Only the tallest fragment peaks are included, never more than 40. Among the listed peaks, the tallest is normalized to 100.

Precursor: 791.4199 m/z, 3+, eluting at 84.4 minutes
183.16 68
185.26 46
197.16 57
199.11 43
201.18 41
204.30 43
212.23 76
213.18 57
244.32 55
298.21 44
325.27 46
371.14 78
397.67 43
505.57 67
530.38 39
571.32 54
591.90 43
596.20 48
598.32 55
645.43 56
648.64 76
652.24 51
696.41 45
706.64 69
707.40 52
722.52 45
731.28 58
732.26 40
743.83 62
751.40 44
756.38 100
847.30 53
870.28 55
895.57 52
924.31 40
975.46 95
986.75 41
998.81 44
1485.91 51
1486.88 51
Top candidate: VPNIPLPGVPVGKDEDDNVELR
Chance of being right: 90%
Modifications: none | Theoretical neutral mass: 2371.2383 Da | Precursor error: -0.2 ppm | Explained intensity: 25% | Backbone bonds with an ion: 7 of 21 | Species: Deinococcus radiodurans | Order not fixed by the main ion series: V1-P2, N3-I4, P5-L6, G8-V9, P10-V11, K13-R22
Peaks accounted for: 645.43 -> y11++, 1485.91 -> y13, 743.83 -> y13++, 870.28 -> y16++, 975.46 -> y18++, 197.16 -> b2, 731.28 -> b7, 571.32 -> b12++, 1486.88 -> y13 isotope

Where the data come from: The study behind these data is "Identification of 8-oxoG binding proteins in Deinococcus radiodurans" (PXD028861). The biological material was derived from Deinococcus radiodurans R1 = ATCC 13939 = DSM 20539. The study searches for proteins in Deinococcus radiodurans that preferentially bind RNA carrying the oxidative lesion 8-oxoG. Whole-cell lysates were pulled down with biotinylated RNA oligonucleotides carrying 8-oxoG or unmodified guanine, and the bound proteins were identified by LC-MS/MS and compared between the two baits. The digesting enzyme was trypsin. MS/MS fragmentation: HCD. Fragments were measured at unit resolution, so match them within 0.5 m/z.